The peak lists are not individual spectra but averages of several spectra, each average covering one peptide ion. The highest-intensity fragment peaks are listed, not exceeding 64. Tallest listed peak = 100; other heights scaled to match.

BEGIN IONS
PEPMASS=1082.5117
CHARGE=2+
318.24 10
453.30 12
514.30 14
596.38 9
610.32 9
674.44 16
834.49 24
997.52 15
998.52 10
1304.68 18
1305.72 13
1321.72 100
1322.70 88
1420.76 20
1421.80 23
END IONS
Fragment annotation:
674.44	y7
834.49	y8 +C[+57.0215]
997.52	y9 +Y
1321.72	y12 +PNL
1420.76	y13 +V
1304.68	y12-NH3
514.30	b6-NH3
318.24	y3 or a3
998.52	y9 13C
1305.72	y12-NH3 13C
1322.70	y12 13C
Possible peptides:
#1 VMDAGGNVVPNLYC[+57.0215]IGDANGK: probable
Calculated mass: 2163.0089 Da
Cleavages seen: 5 of 20
Order not shown by the fragments: V1-V8, P10-L12, I15-K21

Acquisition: The sample is from Zea mays. The experiment used HCD for fragmentation. Fragment tolerance: 0.5 m/z.